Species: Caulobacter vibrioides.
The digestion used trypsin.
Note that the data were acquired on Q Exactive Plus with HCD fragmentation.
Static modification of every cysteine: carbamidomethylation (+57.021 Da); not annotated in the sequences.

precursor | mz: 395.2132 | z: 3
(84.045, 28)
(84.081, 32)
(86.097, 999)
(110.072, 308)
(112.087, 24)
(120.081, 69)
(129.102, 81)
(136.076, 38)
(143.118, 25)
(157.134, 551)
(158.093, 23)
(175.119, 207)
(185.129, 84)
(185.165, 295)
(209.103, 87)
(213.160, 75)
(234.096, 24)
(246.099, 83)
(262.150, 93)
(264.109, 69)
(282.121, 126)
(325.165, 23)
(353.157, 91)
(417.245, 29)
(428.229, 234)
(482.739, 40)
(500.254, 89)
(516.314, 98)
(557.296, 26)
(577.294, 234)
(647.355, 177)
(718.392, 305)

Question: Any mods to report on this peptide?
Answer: Negative.

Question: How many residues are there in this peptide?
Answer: Residues: 11.

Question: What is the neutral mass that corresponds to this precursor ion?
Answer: 1182.618 Da, from (m/z − 1.00728) × 3.

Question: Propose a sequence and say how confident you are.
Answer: {"ALGSHAMVIER": "99%"}

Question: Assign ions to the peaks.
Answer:
175.12 y1
417.25 y3
516.31 y4
647.36 y5
718.39 y6
428.23 y7^2+
500.25 y9^2+
185.13 b2
158.09 y1-17
157.13 a2
185.17 internal VI-28
209.10 internal HA
213.16 internal VI
264.11 internal GSH-18
282.12 internal GSH
353.16 internal GSHA
84.05 E-18 immonium
86.10 L/I immonium
110.07 H immonium
112.09 R-17 immonium

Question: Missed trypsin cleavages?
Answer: No.

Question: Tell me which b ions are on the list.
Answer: b2.

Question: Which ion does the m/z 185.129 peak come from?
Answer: m/z 185.129 is assigned as b2, that is, the first 2 residues (AL), charge 1+.